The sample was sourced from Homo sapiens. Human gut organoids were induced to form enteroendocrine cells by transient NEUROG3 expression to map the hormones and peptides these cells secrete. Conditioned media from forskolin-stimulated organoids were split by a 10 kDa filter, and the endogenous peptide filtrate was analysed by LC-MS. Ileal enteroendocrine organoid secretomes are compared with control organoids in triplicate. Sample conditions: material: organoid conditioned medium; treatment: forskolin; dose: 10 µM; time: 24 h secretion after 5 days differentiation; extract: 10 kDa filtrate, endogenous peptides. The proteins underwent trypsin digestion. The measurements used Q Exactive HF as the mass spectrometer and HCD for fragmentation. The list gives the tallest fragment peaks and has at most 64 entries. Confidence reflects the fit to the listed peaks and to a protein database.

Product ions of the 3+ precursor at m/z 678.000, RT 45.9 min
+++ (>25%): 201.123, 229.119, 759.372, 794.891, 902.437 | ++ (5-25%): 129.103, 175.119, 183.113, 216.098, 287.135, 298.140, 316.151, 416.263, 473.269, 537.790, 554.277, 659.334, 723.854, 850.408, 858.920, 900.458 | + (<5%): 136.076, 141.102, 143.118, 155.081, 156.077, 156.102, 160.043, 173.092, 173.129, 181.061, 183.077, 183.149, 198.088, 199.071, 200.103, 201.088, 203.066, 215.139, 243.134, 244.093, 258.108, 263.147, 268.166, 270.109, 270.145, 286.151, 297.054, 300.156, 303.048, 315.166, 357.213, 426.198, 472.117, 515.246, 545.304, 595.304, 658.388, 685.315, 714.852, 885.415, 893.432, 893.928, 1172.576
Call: DLSQAAEQDEMRLELQR
Estimated confidence: very high, 99%
Share of listed intensity explained: 79% | Bonds covered: 13 of 16 | Protein: Somatostatin (SST, P61278) | Species: Homo sapiens | Order taken from the database: D1-L2, M11-R12, L15-Q16
Assigned peaks: 175.119 is y_1+, 416.263 is y_3+, 545.304 is y_4+, 658.388 is y_5+, 473.269 is y_7++, 537.790 is y_8++, 595.304 is y_9++, 659.334 is y_10++, 723.854 is y_11++, 759.372 is y_12++, 794.891 is y_13++, 858.920 is y_14++, 902.437 is y_15++, 229.119 is b_2+, 316.151 is b_3+, 515.246 is b_5+, 286.151 is y_2-NH3+, 1172.576 is y_9-NH3+, 714.852 is y_11-H2O++, 850.408 is y_14-NH3++, 893.432 is y_15-H2O++, 893.928 is y_15-NH3++, 298.140 is b_3-H2O+, 426.198 is b_4-H2O+, 201.123 is a_2+, 173.092 is internal-AE-CO, 183.077 is internal-AE-H2O, 198.088 is internal-SQ-H2O, 200.103 is internal-QA, 201.088 is internal-AE, 215.139 is internal-LE-CO, 216.098 is internal-SQ, 243.134 is internal-LE, 244.093 is internal-QD, 258.108 is internal-EQ, 287.135 is internal-SQA